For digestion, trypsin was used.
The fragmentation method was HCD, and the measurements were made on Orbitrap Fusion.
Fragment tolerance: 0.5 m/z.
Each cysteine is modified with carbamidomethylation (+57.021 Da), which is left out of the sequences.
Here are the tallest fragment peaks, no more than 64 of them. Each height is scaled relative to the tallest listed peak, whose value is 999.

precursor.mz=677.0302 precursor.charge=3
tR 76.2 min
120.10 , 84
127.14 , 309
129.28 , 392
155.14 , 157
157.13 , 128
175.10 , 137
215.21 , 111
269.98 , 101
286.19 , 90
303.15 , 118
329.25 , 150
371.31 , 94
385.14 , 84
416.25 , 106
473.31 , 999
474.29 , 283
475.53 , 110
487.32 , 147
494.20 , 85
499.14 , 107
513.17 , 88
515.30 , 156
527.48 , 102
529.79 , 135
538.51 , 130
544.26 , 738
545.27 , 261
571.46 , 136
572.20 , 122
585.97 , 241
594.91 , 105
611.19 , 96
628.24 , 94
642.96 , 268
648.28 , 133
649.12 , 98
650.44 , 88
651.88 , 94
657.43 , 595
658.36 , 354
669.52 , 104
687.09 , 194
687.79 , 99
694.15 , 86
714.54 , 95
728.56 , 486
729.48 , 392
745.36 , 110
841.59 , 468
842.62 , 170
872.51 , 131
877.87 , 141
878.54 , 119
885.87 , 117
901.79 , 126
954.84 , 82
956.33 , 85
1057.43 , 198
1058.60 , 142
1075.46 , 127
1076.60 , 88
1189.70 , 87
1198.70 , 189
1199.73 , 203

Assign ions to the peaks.
175.10 -> y(1), 303.15 -> y(2), 416.25 -> y(3), 473.31 -> y(4), 544.26 -> y(5), 657.43 -> y(6), 329.25 -> y(6) 2+, 728.56 -> y(7), 841.59 -> y(8), 371.31 -> b(3), 628.24 -> b(6), 1075.46 -> b(10), 538.51 -> b(10) 2+, 594.91 -> b(11) 2+, 687.09 -> b(13) 2+, 157.13 -> y(1)-H2O, 286.19 -> y(2)-NH3, 585.97 -> b(11)-H2O 2+, 474.29 -> y(4) M+1, 545.27 -> y(5) M+1, 842.62 -> y(8) M+1, 1076.60 -> b(10) M+1

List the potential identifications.
KLEAGECDATLLALAGLQR - near certain

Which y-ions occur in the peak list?
y1, y2, y3, y4, y5, y6, y7 and y8.

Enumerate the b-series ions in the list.
b3, b6, b10, b11 and b13.

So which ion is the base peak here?
m/z 473.31 is assigned as y(4), that is, the last 4 residues (GLQR), charge 1+.